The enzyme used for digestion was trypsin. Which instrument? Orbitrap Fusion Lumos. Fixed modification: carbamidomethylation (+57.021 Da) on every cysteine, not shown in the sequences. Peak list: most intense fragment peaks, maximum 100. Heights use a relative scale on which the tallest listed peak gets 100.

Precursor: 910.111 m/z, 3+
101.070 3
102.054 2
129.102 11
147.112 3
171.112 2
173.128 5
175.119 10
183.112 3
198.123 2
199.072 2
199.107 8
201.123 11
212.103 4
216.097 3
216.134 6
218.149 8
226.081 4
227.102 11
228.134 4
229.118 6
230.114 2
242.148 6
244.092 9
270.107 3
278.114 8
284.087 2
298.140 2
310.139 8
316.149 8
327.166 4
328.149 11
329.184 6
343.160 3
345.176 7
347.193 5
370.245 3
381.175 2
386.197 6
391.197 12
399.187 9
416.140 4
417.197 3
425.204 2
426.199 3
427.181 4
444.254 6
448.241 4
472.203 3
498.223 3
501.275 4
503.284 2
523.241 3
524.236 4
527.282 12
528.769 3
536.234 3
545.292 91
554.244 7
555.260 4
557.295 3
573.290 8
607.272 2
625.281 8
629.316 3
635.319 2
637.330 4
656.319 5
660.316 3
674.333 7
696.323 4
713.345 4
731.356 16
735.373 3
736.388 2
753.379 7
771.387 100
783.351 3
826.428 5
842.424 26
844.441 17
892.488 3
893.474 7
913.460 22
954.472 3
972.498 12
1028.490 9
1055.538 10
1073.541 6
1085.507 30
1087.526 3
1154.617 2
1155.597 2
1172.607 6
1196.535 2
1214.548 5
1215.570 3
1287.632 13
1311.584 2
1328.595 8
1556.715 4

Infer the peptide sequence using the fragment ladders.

The 3+ precursor at m/z 910.111 corresponds to a neutral mass of 2727.311 Da.

The y series is read from the C-terminus and starts from water plus a proton (19.018):
y1 147.112: +128.094 = K
y2 218.149: +71.037 = A
y3 347.193: +129.044 = E
y4 448.241: +101.048 = T
y5 545.292: +97.051 = P
y6 674.333: +129.041 = E
y7 771.387: +97.054 = P
y8 842.424: +71.037 = A
y9 913.460: +71.036 = A
y10 1028.490: +115.030 = D
y11 1085.507: +57.017 = G
y12 1214.548: +129.041 = E
y13 1328.595: +114.047 = N
y15 1556.715: +228.120 = a gap (could be D + L/I, or E + V, in either order)
The gap from the last y ion to the whole peptide (MH+) is 1171.60, which corresponds to a stretch that the mass alone does not identify

b ions, from the N-terminus, starting at a proton (1.007):
b2 216.134: +215.127 = a gap (could be K + S, in either order)
b3 345.176: +129.042 = E
b5 573.290: +228.114 = a gap (could be D + L/I, or E + V, in either order)
b6 660.316: +87.026 = S
b7 731.356: +71.040 = A
b8 844.441: +113.085 = L/I
b9 972.498: +128.057 = Q
b10 1073.541: +101.043 = T
b11 1172.607: +99.066 = V
b12 1287.632: +115.025 = D

b 1287.632 plus y 1328.595 differs from the neutral mass plus two protons by 113.10 = L/I

Result: [215.127 Da]E[228.114 Da]SALQTVDLNEGDAAPEPTEAK, incomplete where a mass is shown. Leu and Ile weigh the same, so both are written L.

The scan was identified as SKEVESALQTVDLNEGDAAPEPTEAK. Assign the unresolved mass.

SK weighs 215.127, for the gap of 215.127.
VE weighs 228.111, for the gap of 228.114.
Total: 2727.309 Da calculated, 2727.311 Da from the precursor.

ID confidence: secure
Fragment ions: imm Q (101.070); imm E (102.054); y1-H2O (129.102); y1 (147.112); b2-H2O (198.123); b2-NH3 (199.107); y2-NH3 (201.123); internal-QT-H2O (212.103); internal-NE-CO (216.097); b2 (216.134); y2 (218.149); internal-NE-H2O (226.081); internal-PE (227.102); internal-LN (228.134); internal-EV (229.118); internal-QT (230.114); internal-LQ (242.148); internal-NE (244.092); internal-APE (298.140); internal-VES (316.149); b3-H2O (327.166); b3-NH3 (328.149); y3-H2O (329.184); internal-DLN (343.160); b3 (345.176); y3 (347.193); y7^2 (386.197); internal-PTEA (399.187); internal-NEGD (416.140); internal-PEPT (425.204); y4 (448.241); internal-DLNE (472.203); y5-H2O (527.282); b10-NH3^2 (528.769); y5 (545.292); internal-PEPTE (554.244); b5 (573.290); internal-PEPTEA (625.281); b12-H2O^2 (635.319); y6-H2O (656.319); b6 (660.316); y6 (674.333); b7-H2O (713.345); b7 (731.356); y7-H2O (753.379); y7 (771.387); b8-H2O (826.428); y8 (842.424); b8 (844.441); y9 (913.460); b9 (972.498); y10 (1028.490); b10-H2O (1055.538); b10 (1073.541); y11 (1085.507); b11-NH3 (1155.597); b11 (1172.607); y12-H2O (1196.535); y12 (1214.548); b12 (1287.632); y13 (1328.595); y15 (1556.715)